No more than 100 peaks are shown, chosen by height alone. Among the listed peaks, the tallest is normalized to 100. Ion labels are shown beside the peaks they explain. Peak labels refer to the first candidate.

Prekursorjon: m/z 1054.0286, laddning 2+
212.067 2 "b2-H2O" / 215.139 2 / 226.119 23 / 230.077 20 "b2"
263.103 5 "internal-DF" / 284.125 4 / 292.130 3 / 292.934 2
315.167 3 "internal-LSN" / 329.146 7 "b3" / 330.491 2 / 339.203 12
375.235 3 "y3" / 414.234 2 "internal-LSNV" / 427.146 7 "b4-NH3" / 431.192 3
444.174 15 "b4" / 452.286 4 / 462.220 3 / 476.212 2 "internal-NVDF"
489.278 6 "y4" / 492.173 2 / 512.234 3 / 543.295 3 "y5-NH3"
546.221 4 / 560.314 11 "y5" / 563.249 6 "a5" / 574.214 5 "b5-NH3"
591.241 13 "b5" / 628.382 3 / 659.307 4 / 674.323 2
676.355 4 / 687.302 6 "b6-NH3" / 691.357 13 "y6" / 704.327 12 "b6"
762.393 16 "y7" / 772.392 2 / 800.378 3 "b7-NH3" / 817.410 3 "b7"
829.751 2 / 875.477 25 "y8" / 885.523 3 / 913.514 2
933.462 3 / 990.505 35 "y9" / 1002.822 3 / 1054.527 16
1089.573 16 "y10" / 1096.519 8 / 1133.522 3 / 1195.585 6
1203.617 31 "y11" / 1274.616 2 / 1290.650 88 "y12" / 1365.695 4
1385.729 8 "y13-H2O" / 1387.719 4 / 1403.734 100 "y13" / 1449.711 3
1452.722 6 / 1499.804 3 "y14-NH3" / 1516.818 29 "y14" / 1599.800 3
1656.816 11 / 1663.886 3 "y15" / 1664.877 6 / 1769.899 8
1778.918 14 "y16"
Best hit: DNVDFILSNVDLAMANSLR
Reliability: 0.99
Monoisotopic mass: 2106.0416 Da; Precursor mass error: +0.5 ppm; Intensity explained: 74%; Bonds covered: 15 of 18; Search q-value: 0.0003; From protein: DNA-directed RNA polymerase II subunit RPB3 (RPB3, P16370); Position in protein: 16-34; Protein's organism: Saccharomyces cerevisiae

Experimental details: The sample derives from Saccharomyces cerevisiae. The sample: material: affinity pull-down eluate. The digestion used trypsin. Run on Orbitrap Fusion Lumos. Charge deconvolution was applied to those fragments whose charge was readable.